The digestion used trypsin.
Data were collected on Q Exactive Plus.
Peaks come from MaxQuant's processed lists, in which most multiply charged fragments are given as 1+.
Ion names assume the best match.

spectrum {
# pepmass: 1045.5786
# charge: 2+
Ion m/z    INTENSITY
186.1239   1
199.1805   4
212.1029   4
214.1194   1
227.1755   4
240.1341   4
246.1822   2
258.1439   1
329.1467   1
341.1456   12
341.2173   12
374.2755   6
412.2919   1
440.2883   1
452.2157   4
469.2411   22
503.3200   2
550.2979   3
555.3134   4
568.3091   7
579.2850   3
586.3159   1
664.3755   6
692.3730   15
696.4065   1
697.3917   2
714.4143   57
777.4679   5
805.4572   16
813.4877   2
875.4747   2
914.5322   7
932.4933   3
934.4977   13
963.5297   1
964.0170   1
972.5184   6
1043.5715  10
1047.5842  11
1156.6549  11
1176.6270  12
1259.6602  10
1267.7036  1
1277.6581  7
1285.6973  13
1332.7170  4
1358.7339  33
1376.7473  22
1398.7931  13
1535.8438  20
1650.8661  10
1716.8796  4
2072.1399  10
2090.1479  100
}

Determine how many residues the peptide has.
Peptide length = 18 residues.

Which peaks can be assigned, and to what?
y2 +VK (246.18), y3 +K (374.28), y4 +E (503.32), y6 +PN (714.41), y7 +V (813.49), y8 +T (914.53), y9 +E (1043.57), y10 +I (1156.65), y11 +E (1285.70), y12 +L (1398.79), y13 +H (1535.84), y14 +D (1650.87), y15^2+ +V (875.47), y16^2+ +N (932.49), b2 +IL (227.18), b3 +N (341.22), b4 +V (440.29), b5 +D (555.31), b6 +H (692.37), b7 +L (805.46), b8 +E (934.50), b9 +I (1047.58), b10 +E (1176.63), b11 +T (1277.66), b12 +V (1376.75), b15 +PNE (1716.88), b17^2+ +KV (972.52), y6-H2O (696.41), y6-NH3 (697.39), y11-H2O (1267.70), b11-H2O (1259.66), b12-H2O (1358.73), b17-H2O^2+ (963.53), b17-NH3^2+ (964.02), a2 (199.18), a4 (412.29), a6 (664.38), parent (2090.15), internal NV-CO (186.12), internal PN (212.10), internal NV (214.12), internal EK-H2O (240.13), internal EK (258.14), internal NVD (329.15), internal PNE (341.15), internal PNEK (469.24), internal PNEKV (568.31)

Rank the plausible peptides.
ILNVDHLEIETVPNEKVK
Confidence in the match: firm, 99%